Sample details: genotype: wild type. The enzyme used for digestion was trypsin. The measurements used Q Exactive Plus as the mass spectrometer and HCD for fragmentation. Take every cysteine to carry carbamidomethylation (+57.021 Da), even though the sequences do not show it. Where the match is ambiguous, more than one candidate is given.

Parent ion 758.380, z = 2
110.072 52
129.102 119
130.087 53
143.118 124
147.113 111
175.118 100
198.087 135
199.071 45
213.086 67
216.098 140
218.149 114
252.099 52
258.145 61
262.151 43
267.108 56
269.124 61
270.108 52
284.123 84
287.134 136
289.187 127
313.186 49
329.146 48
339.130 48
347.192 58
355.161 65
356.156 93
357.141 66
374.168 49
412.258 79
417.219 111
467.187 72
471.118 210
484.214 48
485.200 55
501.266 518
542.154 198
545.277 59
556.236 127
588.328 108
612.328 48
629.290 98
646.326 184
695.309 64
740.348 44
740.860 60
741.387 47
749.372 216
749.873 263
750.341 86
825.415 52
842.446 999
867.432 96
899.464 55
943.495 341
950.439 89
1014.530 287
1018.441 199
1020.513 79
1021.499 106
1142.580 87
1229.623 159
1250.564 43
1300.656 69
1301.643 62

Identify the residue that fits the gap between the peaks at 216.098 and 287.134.
The separation is 71.036, consistent with alanine (A) at residue mass 71.037.

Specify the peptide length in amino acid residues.
Residues: 15.

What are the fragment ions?
y1+ +R (175.118) | y4+ +GQG (417.219) | y5+ +Q (545.277) | y6+ +T (646.326) | y8+ +PV (842.446) | y9+ +T (943.495) | y10+ +A (1014.530) | y11+ +Q (1142.580) | y12+ +S (1229.623) | y13+ +A (1300.656) | b2+ +QS (216.098) | b3+ +A (287.134) | b4+ +S (374.168) | y8-NH3+ (825.415) | b2-H2O+ (198.087) | b2-NH3+ (199.071) | b3-H2O+ (269.124) | b3-NH3+ (270.108) | b4-H2O+ (356.156) | b4-NH3+ (357.141) | b5-H2O+ (484.214) | b5-NH3+ (485.200) | b6-NH3+ (556.236) | prec-H2O++ (749.372) | prec-H2O++ M+1 (749.873)

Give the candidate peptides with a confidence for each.
QSASQATPVTQGQGR
Probability: 99%

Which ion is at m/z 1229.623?
You are looking at y12+ at m/z 1229.623, which corresponds to the last 12 residues (SQATPVTQGQGR), charge 1+.